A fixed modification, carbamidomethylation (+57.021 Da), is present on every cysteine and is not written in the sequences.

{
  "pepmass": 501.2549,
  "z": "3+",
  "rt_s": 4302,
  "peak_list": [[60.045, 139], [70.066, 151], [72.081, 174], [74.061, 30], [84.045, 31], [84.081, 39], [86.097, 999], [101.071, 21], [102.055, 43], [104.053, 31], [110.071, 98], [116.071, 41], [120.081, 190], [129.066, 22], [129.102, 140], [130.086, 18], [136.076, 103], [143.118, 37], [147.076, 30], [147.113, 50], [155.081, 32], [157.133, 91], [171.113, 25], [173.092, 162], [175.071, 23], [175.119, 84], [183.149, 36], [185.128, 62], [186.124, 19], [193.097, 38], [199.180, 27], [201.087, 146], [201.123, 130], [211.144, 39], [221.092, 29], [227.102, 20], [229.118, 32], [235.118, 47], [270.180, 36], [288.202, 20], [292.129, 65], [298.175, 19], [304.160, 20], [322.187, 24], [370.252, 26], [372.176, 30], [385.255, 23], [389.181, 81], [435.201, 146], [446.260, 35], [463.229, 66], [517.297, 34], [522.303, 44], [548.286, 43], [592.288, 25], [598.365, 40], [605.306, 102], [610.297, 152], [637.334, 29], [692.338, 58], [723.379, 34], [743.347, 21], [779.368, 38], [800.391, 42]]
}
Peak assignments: 175.119 y1, 304.160 y2, 435.201 y3, 548.286 y4, 605.306 y5, 692.338 y6, 779.368 y7, 235.118 b2, 463.229 b4, 610.297 b5, 723.379 b6, 592.288 b5-18, 143.118 internal GI-28, 147.076 internal SS-28, 171.113 internal GI, 175.071 internal SS, 201.123 internal LS, 227.102 internal PE, 229.118 internal EV, 60.045 imm S, 70.066 imm P, 72.081 imm V, 84.045 imm E-18, 86.097 imm L/I, 102.055 imm E, 104.053 imm M, 110.071 imm H, 120.081 imm F
Match: HPEVFLSSGIMER
Match probability: 0.99
Modifications: none; Formula: C66H104N18O20S; Calculated mass: 1500.7395 Da; Mass error: +2.2 ppm; Bonds covered: 10 of 12; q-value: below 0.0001; Stretches of unproven order: H1-P2, E3-V4

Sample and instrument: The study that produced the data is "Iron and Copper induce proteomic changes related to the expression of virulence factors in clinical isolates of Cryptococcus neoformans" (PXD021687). Derived from Cryptococcus neoformans VNI. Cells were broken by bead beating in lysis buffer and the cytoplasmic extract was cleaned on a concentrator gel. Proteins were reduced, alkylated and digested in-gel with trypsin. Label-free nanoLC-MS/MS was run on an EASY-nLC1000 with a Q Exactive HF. The digesting enzyme was trypsin. Data were collected on Q Exactive HF.